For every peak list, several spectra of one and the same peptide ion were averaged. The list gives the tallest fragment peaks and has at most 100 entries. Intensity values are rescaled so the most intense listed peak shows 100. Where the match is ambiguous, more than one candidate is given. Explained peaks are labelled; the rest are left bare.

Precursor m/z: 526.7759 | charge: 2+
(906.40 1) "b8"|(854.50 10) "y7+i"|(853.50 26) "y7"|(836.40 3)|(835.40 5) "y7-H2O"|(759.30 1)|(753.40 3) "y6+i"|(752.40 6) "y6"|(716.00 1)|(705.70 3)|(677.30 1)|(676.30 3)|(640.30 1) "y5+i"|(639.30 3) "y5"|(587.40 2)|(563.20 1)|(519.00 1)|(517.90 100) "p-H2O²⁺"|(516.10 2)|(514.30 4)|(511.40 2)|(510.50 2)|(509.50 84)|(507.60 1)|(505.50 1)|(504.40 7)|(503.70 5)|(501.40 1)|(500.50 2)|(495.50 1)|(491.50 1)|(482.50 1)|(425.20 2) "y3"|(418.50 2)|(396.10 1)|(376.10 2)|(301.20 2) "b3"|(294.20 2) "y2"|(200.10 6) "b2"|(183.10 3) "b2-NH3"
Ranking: {"AQTLDVMFK": 0.99}
PTMs: none
Chemical formula: C47H77N11O14S
Intensity explained: 55%
Backbone bonds with an ion: 6 of 8
Species: Rattus norvegicus

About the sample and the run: The sample comes from Rattus norvegicus. Fragmentation was carried out by CID. Expect fragment mass errors of up to 0.5 m/z.